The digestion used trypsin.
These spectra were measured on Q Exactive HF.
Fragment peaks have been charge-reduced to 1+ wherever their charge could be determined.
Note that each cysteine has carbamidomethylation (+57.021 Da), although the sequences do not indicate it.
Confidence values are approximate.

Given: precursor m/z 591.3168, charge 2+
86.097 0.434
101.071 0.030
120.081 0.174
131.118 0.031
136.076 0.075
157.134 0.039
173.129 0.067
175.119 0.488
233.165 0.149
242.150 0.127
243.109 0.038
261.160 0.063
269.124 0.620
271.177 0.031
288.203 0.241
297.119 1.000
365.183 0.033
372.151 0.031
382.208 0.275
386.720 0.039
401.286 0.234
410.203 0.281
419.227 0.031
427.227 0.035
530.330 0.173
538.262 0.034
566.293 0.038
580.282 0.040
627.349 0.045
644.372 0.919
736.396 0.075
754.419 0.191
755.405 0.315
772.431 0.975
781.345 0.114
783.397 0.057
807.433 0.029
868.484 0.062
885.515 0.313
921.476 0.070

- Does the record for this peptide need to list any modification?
  Yes, the peptide carries cyclisation to pyroglutamate on the N-terminus.

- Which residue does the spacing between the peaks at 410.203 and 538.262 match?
  A gap of 128.059 fits glutamine (Q), residue mass 128.059.

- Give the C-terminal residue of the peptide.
  Arginine, symbol R.

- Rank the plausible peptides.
  [-17.0265]-QGGALQNELIR, firm, 99%

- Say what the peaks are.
  - imm(L/I), 86.097
- imm(Q), 101.071
- y1, 175.119
- LQ internal, 242.150
- QN internal, 243.109
- a4, 269.124
- y2-NH3, 271.177
- y2, 288.203
- b4, 297.119
- QNE internal, 372.151
- a5, 382.208
- y6++, 386.720
- y3, 401.286
- b5, 410.203
- ALQN internal, 427.227
- y4, 530.330
- b6, 538.262
- y5-NH3, 627.349
- y5, 644.372
- y6-H2O, 754.419
- y6-NH3, 755.405
- y6, 772.431
- b8, 781.345
- y7-NH3, 868.484
- y7, 885.515

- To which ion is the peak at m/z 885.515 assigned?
  What appears at m/z 885.515 is y7, namely the last 7 residues (LQNELIR), charge 1+.

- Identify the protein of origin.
  Phenylalanine ammonia-lyase 4 (PAL4, Q9SS45), residues 115 to 125; it is shared, with other genes numbering 2.

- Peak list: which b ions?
  b4, b5, b6 and b8.